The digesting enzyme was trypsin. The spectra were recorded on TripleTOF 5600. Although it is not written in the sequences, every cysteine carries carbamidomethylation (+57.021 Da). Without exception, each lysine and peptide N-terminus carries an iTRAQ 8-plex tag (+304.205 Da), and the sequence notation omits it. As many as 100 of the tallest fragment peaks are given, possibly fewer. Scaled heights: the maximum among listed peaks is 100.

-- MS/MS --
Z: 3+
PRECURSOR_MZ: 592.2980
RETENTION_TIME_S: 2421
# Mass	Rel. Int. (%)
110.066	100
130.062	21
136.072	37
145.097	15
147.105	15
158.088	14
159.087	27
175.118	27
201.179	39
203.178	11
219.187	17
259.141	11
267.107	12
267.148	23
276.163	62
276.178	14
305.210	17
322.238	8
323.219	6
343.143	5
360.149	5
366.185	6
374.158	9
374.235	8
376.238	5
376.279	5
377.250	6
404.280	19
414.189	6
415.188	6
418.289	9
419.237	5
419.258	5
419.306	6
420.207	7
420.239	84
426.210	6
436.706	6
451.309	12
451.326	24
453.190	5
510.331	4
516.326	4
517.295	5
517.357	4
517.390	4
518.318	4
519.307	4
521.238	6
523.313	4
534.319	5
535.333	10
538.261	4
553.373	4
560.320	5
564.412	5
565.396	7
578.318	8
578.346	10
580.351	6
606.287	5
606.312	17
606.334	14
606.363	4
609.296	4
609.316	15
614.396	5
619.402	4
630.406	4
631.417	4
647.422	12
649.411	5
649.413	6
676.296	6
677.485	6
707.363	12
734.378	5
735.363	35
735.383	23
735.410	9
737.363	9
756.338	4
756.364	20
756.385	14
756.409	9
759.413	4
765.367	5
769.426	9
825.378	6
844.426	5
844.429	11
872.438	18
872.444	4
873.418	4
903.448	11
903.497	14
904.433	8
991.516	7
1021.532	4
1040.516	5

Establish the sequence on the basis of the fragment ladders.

The precursor at m/z 592.2980, charge 3+, has a neutral mass of 1773.872 Da.

y ladder, starting at 19.018 for water plus a proton, read from the C-terminus:
y1 175.118: +156.100 = R
y2 276.163: +101.045 = T
y4 538.261: +262.098 = possibly D + F, or M + M (order not shown)
y5 609.296: +71.035 = A
y6 756.364: +147.068 = F
y7 903.448: +147.084 = F
Whole peptide (MH+) minus the last y ion: 871.43 = a gap (residues unknown)

In the b series, reading runs from the N-terminus and begins at a proton (1.007):
b1 420.239: +419.232 = D with the terminal +304.21
b2 606.312: +186.073 = W
b3 735.363: +129.051 = E

From b 735.363, y 903.448 and the neutral mass: 137.08 = H

Combined: DWEHFFA[262.098]TR. These steps give only the mass of each gap.

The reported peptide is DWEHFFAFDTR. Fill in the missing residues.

FD accounts for the 262.098 gap (calc. 262.095).
The whole peptide comes to 1773.842 Da, against 1773.872 measured.

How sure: very strong, 99%
What each peak is: 175.118: y1, 259.141: y2-17, 276.163: y2, 305.210: tag ion, 374.158: y3-17, 420.239: b1, 436.706: b4(2+), 453.190: int WEH, 521.238: y4-17, 538.261: y4, 578.318: a2, 606.312: b2, 609.296: y5, 707.363: a3, 735.363: b3, 756.364: y6, 903.448: y7